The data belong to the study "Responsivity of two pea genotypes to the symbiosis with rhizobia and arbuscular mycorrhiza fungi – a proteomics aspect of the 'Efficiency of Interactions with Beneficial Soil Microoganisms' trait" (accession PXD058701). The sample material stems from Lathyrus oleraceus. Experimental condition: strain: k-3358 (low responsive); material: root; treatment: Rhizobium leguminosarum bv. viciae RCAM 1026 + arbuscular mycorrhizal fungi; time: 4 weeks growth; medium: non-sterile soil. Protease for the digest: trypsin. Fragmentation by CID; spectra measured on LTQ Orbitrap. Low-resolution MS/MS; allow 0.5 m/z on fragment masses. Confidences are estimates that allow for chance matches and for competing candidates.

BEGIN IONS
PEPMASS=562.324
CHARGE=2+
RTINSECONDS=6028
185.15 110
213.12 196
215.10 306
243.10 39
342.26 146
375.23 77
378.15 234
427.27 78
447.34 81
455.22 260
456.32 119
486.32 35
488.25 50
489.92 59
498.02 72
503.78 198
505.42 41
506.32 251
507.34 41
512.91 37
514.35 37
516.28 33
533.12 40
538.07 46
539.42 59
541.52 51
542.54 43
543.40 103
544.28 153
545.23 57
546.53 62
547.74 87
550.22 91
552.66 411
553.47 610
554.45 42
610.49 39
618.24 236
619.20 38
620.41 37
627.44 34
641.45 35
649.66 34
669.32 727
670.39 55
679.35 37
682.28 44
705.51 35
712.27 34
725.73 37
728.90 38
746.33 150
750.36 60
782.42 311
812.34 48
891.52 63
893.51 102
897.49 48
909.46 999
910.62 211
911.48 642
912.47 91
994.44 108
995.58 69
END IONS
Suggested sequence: VLELYKYPV
Estimated confidence: 0.99
Other contenders: none
Mods: none
Elemental formula: C56H86N10O14
Calculated monoisotopic mass: 1122.6325 Da
Share of listed intensity explained: 71%
Marked peaks:
a2	185.15
b2	213.12
y2	215.10
b3	342.26
y3	378.15
a4	427.27
y7-H2O 2+	447.34
b4	455.22
y4-H2O	488.25
b8 2+ or y8-H2O 2+	503.78
y4	506.32
y4 isotope	507.34
p-H2O 2+	553.47
b5	618.24
b5 isotope	619.20
y5	669.32
y5 isotope	670.39
b6	746.33
y6	782.42
b7-H2O	891.52
y7-H2O	893.51
b7	909.46
b7 isotope	910.62
y7	911.48
y7 isotope	912.47